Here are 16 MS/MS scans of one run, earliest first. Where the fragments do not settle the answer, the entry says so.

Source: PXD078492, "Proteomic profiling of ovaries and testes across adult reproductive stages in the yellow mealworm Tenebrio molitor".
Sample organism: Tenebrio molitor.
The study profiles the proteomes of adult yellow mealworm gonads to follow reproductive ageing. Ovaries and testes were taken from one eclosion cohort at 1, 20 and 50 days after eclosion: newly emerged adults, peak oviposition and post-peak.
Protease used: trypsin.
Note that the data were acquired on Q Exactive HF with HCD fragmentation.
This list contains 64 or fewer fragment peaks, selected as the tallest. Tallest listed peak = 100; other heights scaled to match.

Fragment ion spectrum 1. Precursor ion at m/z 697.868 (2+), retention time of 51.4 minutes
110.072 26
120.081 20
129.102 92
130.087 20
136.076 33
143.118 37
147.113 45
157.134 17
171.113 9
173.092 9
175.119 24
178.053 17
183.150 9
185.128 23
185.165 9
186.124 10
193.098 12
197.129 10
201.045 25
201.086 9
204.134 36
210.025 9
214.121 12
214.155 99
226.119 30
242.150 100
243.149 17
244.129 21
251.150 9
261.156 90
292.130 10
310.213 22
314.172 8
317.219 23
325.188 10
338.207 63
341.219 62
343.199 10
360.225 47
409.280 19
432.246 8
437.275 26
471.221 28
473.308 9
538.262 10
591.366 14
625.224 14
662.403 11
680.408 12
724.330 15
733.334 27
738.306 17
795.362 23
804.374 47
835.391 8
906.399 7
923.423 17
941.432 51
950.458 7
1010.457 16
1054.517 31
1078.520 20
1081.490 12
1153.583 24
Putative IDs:
#1 (cam)-ALVIHAGEDDLGK	medium
Annotation: 110.072 -> immonium H | 129.102 -> y1-H2O | 130.087 -> y1-NH3 | 143.118 -> LG-CO internal | 147.113 -> y1 | 171.113 -> LG internal | 186.124 -> y2-H2O | 204.134 -> y2 | 214.155 -> a2 | 242.150 -> b2 | 251.150 -> IH internal | 317.219 -> y3 | 341.219 -> b3 | 432.246 -> y4 | 471.221 -> y9(2+) | 591.366 -> b5 | 662.403 -> b6 | 733.334 -> y7 | 804.374 -> y8 | 923.423 -> y9-H2O | 941.432 -> y9 | 1054.517 -> y10 | 1078.520 -> b10 | 1153.583 -> y11

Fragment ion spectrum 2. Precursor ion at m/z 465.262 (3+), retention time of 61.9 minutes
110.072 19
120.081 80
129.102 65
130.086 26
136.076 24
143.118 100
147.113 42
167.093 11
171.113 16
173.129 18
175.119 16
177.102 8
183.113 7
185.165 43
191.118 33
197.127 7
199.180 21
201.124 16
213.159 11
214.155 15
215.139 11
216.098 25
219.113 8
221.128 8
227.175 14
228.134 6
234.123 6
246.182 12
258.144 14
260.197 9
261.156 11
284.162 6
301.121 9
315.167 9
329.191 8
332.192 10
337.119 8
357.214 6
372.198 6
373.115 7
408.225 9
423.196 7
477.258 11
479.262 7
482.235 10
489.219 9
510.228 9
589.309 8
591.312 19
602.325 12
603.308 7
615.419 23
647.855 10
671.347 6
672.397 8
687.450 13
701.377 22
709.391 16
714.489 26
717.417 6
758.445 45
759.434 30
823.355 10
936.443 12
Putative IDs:
#1 VIDLH(cam)SPSEIVK	fairly high
Annotation: 110.072 -> immonium H | 129.102 -> y1-H2O | 130.086 -> y1-NH3 | 147.113 -> y1 | 185.165 -> a2 | 213.159 -> b2 | 246.182 -> y2 | 423.196 -> DLH(cam) internal | 477.258 -> y8(2+) | 510.228 -> DLH(cam)S internal | 591.312 -> y10(2+) | 647.855 -> y11(2+) | 672.397 -> y6 | 759.434 -> y7

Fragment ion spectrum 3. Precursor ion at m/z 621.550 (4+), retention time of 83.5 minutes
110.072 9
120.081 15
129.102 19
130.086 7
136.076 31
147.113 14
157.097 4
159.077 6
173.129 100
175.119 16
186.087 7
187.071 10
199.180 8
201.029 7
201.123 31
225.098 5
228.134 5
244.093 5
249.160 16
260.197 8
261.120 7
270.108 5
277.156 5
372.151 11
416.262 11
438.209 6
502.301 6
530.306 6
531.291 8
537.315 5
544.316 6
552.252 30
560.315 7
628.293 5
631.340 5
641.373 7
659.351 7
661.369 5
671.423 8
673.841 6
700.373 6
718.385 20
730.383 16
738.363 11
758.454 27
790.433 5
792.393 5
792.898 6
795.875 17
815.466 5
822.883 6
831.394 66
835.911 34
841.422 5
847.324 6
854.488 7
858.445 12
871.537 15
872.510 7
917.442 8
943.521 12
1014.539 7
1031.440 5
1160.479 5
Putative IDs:
#1 HSVNNPYSQFREEYSLDQIR at M+1	fairly high
Protein: Sterol carrier protein 2 (GEV33_005978, A0A8J6HNJ2)
Annotation: 110.072 -> immonium H | 120.081 -> immonium F | 136.076 -> immonium Y | 175.119 -> y1 | 225.098 -> b2 | 416.262 -> y3 | 438.209 -> b4 | 531.291 -> y4 | 552.252 -> b5 | 792.393 -> y12(2+) | 792.898 -> y12(2+) isotope | 835.911 -> y13(2+) | 917.442 -> y14(2+)

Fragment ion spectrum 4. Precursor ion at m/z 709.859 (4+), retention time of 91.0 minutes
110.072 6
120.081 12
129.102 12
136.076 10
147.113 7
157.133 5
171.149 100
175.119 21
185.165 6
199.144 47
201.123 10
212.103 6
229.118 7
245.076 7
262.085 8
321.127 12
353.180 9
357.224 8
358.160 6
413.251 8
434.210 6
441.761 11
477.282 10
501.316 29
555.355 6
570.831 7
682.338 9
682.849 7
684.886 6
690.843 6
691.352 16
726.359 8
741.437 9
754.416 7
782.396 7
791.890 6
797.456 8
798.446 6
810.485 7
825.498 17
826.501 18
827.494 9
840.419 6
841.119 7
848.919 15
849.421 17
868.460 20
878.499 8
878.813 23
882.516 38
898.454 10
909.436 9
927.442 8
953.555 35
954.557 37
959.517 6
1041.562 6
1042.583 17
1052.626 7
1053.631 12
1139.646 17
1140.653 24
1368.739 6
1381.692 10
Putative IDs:
#1 QLQAELDELVNNQGTADKNVHELEK at M+1	fairly high
Protein: Myosin heavy chain, non-muscle (GEV33_013563, A0A8J6LDN7)
Annotation: 110.072 -> immonium H | 129.102 -> y1-H2O | 147.113 -> y1 | 353.180 -> b3-NH3 | 726.359 -> y13-NH3(2+) | 754.416 -> y6 | 791.890 -> y14(2+) | 840.419 -> y15-NH3(2+) | 848.919 -> y15(2+) | 849.421 -> y15(2+) isotope | 868.460 -> y7 | 898.454 -> y16(2+) | 909.436 -> b8-H2O | 927.442 -> b8

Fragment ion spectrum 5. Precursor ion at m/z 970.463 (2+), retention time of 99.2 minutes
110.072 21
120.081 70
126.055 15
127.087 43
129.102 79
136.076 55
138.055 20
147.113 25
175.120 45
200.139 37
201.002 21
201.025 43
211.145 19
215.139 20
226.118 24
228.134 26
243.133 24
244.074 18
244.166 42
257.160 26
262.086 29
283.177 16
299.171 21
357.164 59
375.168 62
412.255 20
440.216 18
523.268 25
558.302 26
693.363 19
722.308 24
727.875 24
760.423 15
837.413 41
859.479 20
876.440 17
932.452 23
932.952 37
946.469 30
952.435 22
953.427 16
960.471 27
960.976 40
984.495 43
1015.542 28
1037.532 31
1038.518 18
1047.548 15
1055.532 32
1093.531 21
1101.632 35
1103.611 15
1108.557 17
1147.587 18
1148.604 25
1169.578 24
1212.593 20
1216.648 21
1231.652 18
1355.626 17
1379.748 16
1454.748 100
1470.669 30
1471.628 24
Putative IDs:
#1 IENIDE(cam)NAFGSGLSFNR	medium
#2 IENID(cam)ENAFGSGLSFNR	very low
Annotation for the leading candidate: 120.081 -> immonium F | 175.120 -> y1 | 215.139 -> a2 | 243.133 -> b2 | 523.268 -> y4 | 693.363 -> y6 | 837.413 -> y8 | 984.495 -> y9 | 1037.532 -> y10-H2O | 1038.518 -> y10-NH3 | 1055.532 -> y10 | 1169.578 -> y11 | 1355.626 -> y12 | 1470.669 -> y13

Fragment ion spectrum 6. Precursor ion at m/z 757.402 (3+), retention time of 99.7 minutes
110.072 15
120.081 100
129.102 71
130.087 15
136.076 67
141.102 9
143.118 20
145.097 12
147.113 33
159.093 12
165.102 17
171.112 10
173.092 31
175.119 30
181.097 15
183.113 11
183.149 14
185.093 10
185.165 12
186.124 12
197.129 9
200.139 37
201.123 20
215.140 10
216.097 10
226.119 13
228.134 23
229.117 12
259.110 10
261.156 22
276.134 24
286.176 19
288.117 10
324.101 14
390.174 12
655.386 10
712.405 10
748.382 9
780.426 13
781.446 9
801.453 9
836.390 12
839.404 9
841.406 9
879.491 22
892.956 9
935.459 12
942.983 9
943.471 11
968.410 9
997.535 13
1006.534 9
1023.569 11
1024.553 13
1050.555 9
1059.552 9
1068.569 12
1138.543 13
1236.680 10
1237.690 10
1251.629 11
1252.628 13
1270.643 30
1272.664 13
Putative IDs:
#1 TAIVTGANTGIGYETALDFAKR at M+1	medium
Annotation: 120.081 -> immonium F | 136.076 -> immonium Y | 145.097 -> a2 | 173.092 -> b2 | 175.119 -> y1 | 228.134 -> GIG internal | 286.176 -> b3 | 942.983 -> y18(2+) | 1050.555 -> y9 | 1252.628 -> y11-H2O | 1270.643 -> y11

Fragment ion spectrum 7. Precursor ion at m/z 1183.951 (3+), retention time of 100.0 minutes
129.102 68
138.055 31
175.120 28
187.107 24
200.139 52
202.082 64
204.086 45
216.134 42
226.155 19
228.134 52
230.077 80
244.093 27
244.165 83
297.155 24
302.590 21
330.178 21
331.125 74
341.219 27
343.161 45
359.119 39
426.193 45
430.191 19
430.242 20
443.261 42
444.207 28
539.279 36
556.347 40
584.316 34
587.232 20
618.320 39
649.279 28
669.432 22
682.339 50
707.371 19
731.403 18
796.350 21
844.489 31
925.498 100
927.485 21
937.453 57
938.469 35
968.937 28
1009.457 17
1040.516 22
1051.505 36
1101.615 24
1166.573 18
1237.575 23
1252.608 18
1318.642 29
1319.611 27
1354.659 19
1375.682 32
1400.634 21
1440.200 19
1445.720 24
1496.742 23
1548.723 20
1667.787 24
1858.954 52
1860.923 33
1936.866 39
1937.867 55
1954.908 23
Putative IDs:
#1 SKNIIITAYSPLGSPDRPWAKPDDPQLLDDPK at M+2	fairly high
Protein: NADP-dependent oxidoreductase domain-containing protein (GEV33_014433, A0A8J6L751)
Annotation: 129.102 -> y1-H2O | 216.134 -> b2 | 226.155 -> y2-H2O | 244.165 -> y2 | 330.178 -> b3 | 341.219 -> NII internal | 443.261 -> b4 | 556.347 -> b5 | 669.432 -> b6 | 682.339 -> y12-NH3(2+) | 925.498 -> y8 | 1040.516 -> y9 | 1252.608 -> y11 | 1440.200 -> y26(2+) | 1496.742 -> y27(2+)

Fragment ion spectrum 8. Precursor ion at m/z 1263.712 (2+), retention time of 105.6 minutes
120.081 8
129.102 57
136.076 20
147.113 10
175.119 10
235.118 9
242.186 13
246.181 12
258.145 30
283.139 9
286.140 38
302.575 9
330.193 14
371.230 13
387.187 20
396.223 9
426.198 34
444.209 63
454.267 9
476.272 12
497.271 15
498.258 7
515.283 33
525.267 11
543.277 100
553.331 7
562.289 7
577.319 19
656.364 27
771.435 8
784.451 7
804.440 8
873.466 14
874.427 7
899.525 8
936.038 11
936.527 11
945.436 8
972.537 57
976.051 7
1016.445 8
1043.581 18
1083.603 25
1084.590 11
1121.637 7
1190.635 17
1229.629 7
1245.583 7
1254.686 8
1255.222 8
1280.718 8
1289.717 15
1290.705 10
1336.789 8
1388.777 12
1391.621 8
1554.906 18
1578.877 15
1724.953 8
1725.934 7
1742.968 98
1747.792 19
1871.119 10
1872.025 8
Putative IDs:
#1 (cam)-VETGVLKPGTVVVFAPANITTEVK	medium
Annotation: 120.081 -> immonium F | 129.102 -> a1 | 147.113 -> y1 | 242.186 -> LK internal | 246.181 -> y2 | 258.145 -> a2 | 283.139 -> PAN internal | 286.140 -> b2 | 371.230 -> TGVL internal | 387.187 -> b3 | 396.223 -> PANI internal | 426.198 -> b4-H2O | 444.209 -> b4 | 454.267 -> PGTVV internal | 476.272 -> y4 | 497.271 -> PANIT internal | 515.283 -> a5 | 525.267 -> b5-H2O | 543.277 -> b5 | 553.331 -> PGTVVV internal | 577.319 -> y5 | 656.364 -> b6 | 784.451 -> b7 | 804.440 -> y7 | 936.038 -> y18(2+) | 972.537 -> y9 | 1043.581 -> y10 | 1190.635 -> y11 | 1289.717 -> y12 | 1336.789 -> b13 | 1388.777 -> y13 | 1554.906 -> b15 | 1724.953 -> y17-H2O | 1725.934 -> y17-NH3 | 1742.968 -> y17

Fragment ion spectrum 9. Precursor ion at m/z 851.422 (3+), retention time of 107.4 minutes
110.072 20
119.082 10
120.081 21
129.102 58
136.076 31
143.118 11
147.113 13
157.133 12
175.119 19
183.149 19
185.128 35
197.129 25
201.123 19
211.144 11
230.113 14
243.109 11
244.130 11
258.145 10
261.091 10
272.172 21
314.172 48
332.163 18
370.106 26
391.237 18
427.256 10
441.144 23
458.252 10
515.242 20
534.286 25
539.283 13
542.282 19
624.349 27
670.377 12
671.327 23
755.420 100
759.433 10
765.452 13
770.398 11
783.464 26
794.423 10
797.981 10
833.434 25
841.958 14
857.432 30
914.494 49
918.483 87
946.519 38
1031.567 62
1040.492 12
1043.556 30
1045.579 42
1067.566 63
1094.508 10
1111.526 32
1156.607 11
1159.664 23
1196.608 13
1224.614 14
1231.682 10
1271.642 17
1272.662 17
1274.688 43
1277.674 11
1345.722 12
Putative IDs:
#1 LPDNVSLDEGALMEPLSVGVHAC(cam)K at M+1	high
Protein: Sorbitol dehydrogenase (GEV33_008925, A0A8J6HGB5)
Annotation: 110.072 -> immonium H | 129.102 -> y1-H2O | 147.113 -> y1 | 183.149 -> a2 | 211.144 -> b2 | 244.130 -> SVG internal | 515.242 -> y4 | 534.286 -> y10(2+) | 539.283 -> b5 | 671.327 -> y6 | 770.398 -> y7 | 857.432 -> y8 | 1040.492 -> b10 | 1067.566 -> y10 | 1094.508 -> b11-NH3 | 1111.526 -> b11 | 1196.608 -> y11 | 1224.614 -> b12

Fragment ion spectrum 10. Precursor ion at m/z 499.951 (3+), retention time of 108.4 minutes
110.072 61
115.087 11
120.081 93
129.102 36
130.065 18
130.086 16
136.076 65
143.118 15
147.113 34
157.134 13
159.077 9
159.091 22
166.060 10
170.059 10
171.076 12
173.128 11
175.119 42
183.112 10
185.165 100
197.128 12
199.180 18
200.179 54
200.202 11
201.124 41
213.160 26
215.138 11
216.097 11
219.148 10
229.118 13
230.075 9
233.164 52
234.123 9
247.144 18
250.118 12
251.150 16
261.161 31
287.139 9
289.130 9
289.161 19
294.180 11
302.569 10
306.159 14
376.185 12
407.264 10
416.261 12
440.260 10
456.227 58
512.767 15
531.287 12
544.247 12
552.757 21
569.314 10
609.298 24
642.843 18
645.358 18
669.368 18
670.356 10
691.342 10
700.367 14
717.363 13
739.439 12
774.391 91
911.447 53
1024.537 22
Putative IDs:
#1 LVFIYTSGTTGLPK at M+1	very low
Annotation: 120.081 -> immonium F | 129.102 -> y1-H2O | 130.086 -> y1-NH3 | 136.076 -> immonium Y | 147.113 -> y1 | 185.165 -> a2 | 213.160 -> b2 | 512.767 -> y10(2+) | 569.314 -> y11(2+) | 642.843 -> y12(2+) | 1024.537 -> y10

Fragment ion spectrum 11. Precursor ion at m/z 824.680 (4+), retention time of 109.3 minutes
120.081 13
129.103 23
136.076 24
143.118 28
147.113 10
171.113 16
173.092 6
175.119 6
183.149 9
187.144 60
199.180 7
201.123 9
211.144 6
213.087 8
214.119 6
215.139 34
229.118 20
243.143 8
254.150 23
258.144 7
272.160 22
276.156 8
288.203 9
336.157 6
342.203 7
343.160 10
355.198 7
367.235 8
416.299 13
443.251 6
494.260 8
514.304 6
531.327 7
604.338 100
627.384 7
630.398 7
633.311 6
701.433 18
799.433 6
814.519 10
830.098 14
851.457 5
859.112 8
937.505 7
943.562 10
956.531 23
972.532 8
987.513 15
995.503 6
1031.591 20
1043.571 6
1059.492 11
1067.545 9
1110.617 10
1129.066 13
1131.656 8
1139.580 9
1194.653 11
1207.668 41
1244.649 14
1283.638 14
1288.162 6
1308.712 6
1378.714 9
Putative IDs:
#1 GITITAYSPLGSPDRPWAKPDDPLLLEDEK at M+1	fairly high
Protein: NADP-dependent oxidoreductase domain-containing protein (GEV33_014433, A0A8J6L751)
Annotation: 129.103 -> y1-H2O | 136.076 -> immonium Y | 143.118 -> a2 | 147.113 -> y1 | 171.113 -> b2 | 254.150 -> b3-H2O | 258.144 -> y2-H2O | 272.160 -> b3 | 276.156 -> y2 | 336.157 -> TAY internal | 355.198 -> SPLG internal | 367.235 -> b4-H2O | 633.311 -> y5 | 830.098 -> y22(3+) | 859.112 -> y23(3+) | 956.531 -> y8 | 1067.545 -> y18(2+) | 1139.580 -> y20(2+) | 1244.649 -> y22(2+) | 1283.638 -> y11 | 1288.162 -> y23(2+)

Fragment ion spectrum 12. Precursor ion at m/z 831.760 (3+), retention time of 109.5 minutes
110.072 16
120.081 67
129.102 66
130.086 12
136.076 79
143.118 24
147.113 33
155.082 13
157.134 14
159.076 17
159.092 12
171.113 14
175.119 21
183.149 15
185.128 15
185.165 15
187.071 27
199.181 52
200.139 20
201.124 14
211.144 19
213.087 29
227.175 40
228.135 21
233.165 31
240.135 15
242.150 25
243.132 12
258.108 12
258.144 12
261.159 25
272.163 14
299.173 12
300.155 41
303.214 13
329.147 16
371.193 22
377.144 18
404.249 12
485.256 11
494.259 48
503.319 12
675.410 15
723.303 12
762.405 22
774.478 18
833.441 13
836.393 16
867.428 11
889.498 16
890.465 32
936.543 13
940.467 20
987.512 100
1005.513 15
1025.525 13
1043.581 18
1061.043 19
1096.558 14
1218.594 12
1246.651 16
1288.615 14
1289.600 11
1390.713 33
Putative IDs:
#1 DAIAAGIFNDLGSGSNVDVC(cam)VIRK at M+2	high
Protein: Ubiquilin-like protein (GEV33_011920, A0A8J6HA28)
Annotation: 120.081 -> immonium F | 129.102 -> y1-H2O | 130.086 -> y1-NH3 | 147.113 -> y1 | 159.076 -> a2 | 187.071 -> b2 | 200.139 -> y3-NH3(2+) | 240.135 -> LGS-H2O internal | 242.150 -> AGI internal | 258.144 -> LGS internal | 272.163 -> a3 | 300.155 -> b3 | 303.214 -> y2 | 329.147 -> NVD internal | 371.193 -> b4 | 377.144 -> FND internal | 889.498 -> y7 | 940.467 -> y17(2+) | 1025.525 -> y19(2+) | 1061.043 -> y20(2+) | 1096.558 -> y21(2+) | 1246.651 -> y11 | 1390.713 -> y13

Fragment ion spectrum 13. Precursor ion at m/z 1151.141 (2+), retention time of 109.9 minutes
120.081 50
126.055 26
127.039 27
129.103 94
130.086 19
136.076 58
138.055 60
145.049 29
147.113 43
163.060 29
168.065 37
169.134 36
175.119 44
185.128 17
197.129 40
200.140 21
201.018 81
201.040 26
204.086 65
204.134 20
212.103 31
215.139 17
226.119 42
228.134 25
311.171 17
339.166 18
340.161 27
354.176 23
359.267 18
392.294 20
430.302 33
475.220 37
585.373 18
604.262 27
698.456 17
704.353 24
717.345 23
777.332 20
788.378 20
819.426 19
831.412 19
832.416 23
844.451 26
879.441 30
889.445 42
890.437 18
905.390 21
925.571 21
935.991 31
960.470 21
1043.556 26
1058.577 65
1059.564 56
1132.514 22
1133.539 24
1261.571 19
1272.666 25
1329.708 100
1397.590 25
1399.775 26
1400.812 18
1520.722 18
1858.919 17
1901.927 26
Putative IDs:
#1 LAPVYDELGEKLKDEAVAIVK at M+1	medium
Annotation: 129.103 -> y1-H2O | 130.086 -> y1-NH3 | 136.076 -> immonium Y | 147.113 -> y1 | 185.128 -> b2 | 359.267 -> y3 | 430.302 -> y4 | 788.378 -> b7 | 935.991 -> b17(2+) | 1058.577 -> y19(2+)

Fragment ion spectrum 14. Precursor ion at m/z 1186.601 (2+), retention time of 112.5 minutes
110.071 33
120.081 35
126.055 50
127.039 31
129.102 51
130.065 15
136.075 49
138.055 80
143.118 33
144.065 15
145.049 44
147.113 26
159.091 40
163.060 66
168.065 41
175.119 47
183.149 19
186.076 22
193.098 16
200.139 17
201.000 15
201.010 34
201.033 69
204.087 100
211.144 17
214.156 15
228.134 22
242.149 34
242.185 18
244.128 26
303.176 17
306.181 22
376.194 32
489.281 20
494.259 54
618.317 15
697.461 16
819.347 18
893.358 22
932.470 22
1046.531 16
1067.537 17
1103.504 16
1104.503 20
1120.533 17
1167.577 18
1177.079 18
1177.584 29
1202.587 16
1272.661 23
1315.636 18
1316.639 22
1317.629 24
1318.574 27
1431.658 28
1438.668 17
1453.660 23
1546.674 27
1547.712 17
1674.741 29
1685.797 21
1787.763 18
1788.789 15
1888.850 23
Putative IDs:
#1 KLQLTIQDLEEQLEEEEGAR at M+1	fairly high
Protein: Myosin heavy chain, non-muscle (GEV33_013563, A0A8J6LDN7)
Annotation: 175.119 -> y1 | 242.185 -> b2 | 303.176 -> y3 | 697.461 -> b6 | 819.347 -> y7 | 1177.584 -> parent-NH3(2+) | 1318.574 -> y11 | 1431.658 -> y12 | 1546.674 -> y13 | 1674.741 -> y14

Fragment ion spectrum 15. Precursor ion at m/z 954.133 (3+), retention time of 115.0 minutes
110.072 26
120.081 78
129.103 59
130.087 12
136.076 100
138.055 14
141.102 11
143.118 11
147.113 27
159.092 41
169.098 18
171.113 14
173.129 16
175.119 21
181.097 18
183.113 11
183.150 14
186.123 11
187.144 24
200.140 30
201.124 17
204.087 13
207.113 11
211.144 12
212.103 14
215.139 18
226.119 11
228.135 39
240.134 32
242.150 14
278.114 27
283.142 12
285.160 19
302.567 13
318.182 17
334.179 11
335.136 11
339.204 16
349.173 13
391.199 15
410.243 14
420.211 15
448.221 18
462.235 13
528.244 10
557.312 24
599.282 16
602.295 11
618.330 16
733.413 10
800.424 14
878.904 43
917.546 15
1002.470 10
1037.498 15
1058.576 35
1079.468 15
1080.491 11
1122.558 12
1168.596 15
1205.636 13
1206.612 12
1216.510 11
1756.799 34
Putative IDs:
#1 IGYNPAAVAFVPISGWHGDNMLEASDK at M+1	fairly high
Protein: Elongation factor 1-alpha (GEV33_007756, A0A8J6LAR4)
Annotation: 110.072 -> immonium H | 120.081 -> immonium F | 129.103 -> y1-H2O | 130.087 -> y1-NH3 | 136.076 -> immonium Y | 141.102 -> PA-CO internal | 143.118 -> a2 | 147.113 -> y1 | 159.092 -> immonium W | 169.098 -> PA internal | 171.113 -> b2 | 173.129 -> IS-CO internal | 183.113 -> IS-H2O internal | 183.150 -> PI-CO internal | 201.124 -> IS internal | 211.144 -> PI internal | 212.103 -> NP internal | 240.134 -> PAA internal | 242.150 -> AAV internal | 278.114 -> YN internal | 283.142 -> NPA internal | 318.182 -> VAF internal | 334.179 -> b3 | 335.136 -> GYN internal | 339.204 -> PAAV internal | 349.173 -> y3 | 410.243 -> PAAVA internal | 420.211 -> y4 | 448.221 -> b4 | 528.244 -> b5-NH3 | 557.312 -> PAAVAF internal | 599.282 -> b6-NH3 | 878.904 -> y16(2+) | 1037.498 -> y19(2+) | 1079.468 -> y10 | 1756.799 -> y16

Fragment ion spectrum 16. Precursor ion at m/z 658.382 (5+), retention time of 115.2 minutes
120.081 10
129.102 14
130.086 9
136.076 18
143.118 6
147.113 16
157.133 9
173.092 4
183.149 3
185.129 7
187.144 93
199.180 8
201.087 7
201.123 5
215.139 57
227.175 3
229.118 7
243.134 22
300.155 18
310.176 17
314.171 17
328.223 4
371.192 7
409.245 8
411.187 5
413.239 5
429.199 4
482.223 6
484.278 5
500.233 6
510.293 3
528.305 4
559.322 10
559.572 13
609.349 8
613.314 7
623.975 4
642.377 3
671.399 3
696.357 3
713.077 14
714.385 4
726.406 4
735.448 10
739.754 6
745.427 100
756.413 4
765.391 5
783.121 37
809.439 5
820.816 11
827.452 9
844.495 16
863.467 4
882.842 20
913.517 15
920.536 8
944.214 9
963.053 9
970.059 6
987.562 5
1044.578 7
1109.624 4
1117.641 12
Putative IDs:
#1 TLIEALDAILPPSRPTEKPLRLPLQDVYK at M+1	high
Protein: Elongation factor 1-alpha (GEV33_007756, A0A8J6LAR4)
Annotation: 129.102 -> y1-H2O | 130.086 -> y1-NH3 | 136.076 -> immonium Y | 147.113 -> y1 | 157.133 -> AL-CO internal | 173.092 -> EA-CO internal | 185.129 -> AL internal | 187.144 -> a2 | 199.180 -> LI-CO internal | 201.087 -> EA internal | 201.123 -> LD-CO internal | 215.139 -> b2 | 227.175 -> LI internal | 229.118 -> LD internal | 243.134 -> IE internal | 300.155 -> ALD internal | 310.176 -> y2 | 314.171 -> IEA internal | 328.223 -> b3 | 371.192 -> ALDA internal | 409.245 -> y3 | 413.239 -> LDAI internal | 429.199 -> EALD internal | 510.293 -> b5-H2O | 528.305 -> b5 | 671.399 -> y11(2+) | 713.077 -> y18(3+) | 735.448 -> y12(2+) | 745.427 -> y19(3+) | 756.413 -> b7 | 783.121 -> y20(3+) | 809.439 -> b8-H2O | 820.816 -> y21(3+) | 827.452 -> b8 | 844.495 -> y22(3+) | 882.842 -> y23(3+) | 920.536 -> y24(3+) | 944.214 -> y25(3+) | 1117.641 -> y19(2+)